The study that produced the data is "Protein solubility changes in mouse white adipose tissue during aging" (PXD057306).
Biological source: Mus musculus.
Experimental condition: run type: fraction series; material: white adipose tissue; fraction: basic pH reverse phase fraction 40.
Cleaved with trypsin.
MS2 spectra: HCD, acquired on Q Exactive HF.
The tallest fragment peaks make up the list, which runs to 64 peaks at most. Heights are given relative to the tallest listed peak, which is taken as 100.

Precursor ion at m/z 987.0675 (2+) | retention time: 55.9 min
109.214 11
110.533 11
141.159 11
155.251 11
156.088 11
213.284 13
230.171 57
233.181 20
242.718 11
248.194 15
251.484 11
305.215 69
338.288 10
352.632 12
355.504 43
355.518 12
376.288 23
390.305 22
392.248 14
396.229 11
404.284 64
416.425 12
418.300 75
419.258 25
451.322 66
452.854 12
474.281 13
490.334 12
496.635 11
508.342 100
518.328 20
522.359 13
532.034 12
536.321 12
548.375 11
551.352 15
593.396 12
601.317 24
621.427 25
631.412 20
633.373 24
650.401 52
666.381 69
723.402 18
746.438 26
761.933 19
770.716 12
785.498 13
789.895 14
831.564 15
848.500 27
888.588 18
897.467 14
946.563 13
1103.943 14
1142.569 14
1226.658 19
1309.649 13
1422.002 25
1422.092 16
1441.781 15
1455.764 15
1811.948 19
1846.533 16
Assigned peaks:
- y1, 451.322
- y2, 508.342
- y3, 621.427
- y5, 831.564
- y6, 888.588
- b1, 404.284
- b2, 551.352
- b3, 666.381
- b4, 723.402
- b6, 897.467
- b9, 1142.569
- y2-H2O, 490.334
- a1, 376.288
- intact tag, 305.215
First choice: (tmtpro)-VFDGSSTSGPLLGK(tmtpro)
Conf.: firm, 99%
Competing matches: n/a
PTMs: a TMTpro tag on the N-terminus and a TMTpro tag on K14
Formula: C76[13C]14H147N17[15N]4O27
Theoretical neutral mass: 1972.1126 Da
Matched intensity: 36%
Backbone bonds with an ion: 10 of 13
From protein: CUB and zona pellucida-like domain-containing protein 1 (Cuzd1, P70412)
Protein positions: 92-105
Protein's organism: Mus musculus
Observed mass: 1972.120 Da
Order not shown by the fragments: T7-S8, P10-L11